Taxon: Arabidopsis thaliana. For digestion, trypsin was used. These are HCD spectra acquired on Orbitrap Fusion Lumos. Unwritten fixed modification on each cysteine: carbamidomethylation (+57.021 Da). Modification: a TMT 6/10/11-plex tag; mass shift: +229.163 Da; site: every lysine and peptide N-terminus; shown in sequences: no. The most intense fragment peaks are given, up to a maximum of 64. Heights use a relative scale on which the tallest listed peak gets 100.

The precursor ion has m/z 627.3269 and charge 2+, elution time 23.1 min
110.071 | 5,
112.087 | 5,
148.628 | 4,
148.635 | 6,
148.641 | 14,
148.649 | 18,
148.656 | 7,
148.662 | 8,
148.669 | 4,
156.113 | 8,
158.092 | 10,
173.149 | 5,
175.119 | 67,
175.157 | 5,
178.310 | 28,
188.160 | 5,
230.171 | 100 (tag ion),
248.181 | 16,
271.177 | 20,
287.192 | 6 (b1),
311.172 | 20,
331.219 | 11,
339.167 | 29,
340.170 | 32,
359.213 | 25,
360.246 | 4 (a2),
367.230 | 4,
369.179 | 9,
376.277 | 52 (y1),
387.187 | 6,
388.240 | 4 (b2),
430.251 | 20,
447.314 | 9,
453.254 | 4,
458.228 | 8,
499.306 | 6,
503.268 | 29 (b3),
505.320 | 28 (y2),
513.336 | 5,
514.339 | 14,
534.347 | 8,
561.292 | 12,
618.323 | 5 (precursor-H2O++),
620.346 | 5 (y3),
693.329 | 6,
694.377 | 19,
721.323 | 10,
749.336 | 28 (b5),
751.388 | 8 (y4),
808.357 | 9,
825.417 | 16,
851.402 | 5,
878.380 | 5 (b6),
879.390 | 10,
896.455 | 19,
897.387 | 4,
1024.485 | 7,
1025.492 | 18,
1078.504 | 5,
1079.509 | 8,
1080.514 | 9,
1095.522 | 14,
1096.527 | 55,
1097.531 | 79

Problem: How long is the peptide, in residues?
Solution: 7 residues.

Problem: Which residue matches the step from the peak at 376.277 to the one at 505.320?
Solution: The gap comes to 129.043. The residue that fits is glutamate (E), residue mass 129.043.

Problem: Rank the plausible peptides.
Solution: {"GTDMDEK": "99%"}

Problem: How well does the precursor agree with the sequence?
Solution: Theory gives m/z 627.3260; the error is then +1.4 ppm.

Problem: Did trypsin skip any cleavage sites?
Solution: Missed cleavages: none.

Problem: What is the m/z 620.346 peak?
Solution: The peak at m/z 620.346 is y3: the last 3 residues (DEK), charge 1+.